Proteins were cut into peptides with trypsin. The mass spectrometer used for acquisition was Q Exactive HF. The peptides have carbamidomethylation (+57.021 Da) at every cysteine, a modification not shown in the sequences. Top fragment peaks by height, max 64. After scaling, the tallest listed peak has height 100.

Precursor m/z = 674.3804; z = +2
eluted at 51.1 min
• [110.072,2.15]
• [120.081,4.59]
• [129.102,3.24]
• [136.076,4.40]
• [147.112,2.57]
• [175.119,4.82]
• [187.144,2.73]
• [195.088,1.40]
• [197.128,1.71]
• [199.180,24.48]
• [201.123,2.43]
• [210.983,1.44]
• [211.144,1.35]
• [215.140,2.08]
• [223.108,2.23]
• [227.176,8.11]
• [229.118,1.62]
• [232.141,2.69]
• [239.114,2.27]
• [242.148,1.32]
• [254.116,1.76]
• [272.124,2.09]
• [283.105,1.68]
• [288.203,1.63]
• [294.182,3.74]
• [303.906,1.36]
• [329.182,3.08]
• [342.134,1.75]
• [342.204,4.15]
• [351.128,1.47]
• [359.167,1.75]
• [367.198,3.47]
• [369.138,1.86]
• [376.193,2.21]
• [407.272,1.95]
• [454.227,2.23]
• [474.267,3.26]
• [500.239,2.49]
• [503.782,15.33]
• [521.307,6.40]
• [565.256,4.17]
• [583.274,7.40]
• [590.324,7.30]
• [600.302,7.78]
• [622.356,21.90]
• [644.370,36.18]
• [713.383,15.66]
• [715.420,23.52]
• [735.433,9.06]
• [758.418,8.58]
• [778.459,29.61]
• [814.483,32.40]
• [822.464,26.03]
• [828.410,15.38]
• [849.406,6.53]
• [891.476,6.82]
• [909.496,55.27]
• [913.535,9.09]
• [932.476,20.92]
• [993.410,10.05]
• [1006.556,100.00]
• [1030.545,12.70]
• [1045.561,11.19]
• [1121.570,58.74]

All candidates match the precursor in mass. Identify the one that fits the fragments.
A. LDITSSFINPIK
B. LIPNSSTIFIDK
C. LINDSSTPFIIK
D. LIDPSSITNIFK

Candidate D, LIDPSSITNIFK. How many b and y ions does each candidate match? 5 for A, 4 for B, 4 for C and 13 for D.

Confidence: high
Explained peaks: {"120.08": "immonium F", "129.10": "y1-H2O", "147.11": "y1", "199.18": "a2", "201.12": "int(SI)", "227.18": "b2", "229.12": "int(ID)", "254.12": "int(PSS-H2O)", "272.12": "int(PSS)", "294.18": "y2", "329.18": "int(ITN)", "342.20": "b3", "407.27": "y3", "503.78": "y9²⁺", "521.31": "y4", "600.30": "int(PSSITN)", "622.36": "y5", "735.43": "y6", "822.46": "y7", "891.48": "y8-H2O", "909.50": "y8", "1006.56": "y9", "1121.57": "y10"}
Likely interfering peptide: TLACGTGTCALVVAGILEGR (3+, m/z 673.68): y1 175.12, b2 215.14, y2 232.14, y4 474.27, y6 644.37, y8 814.48, b10 993.41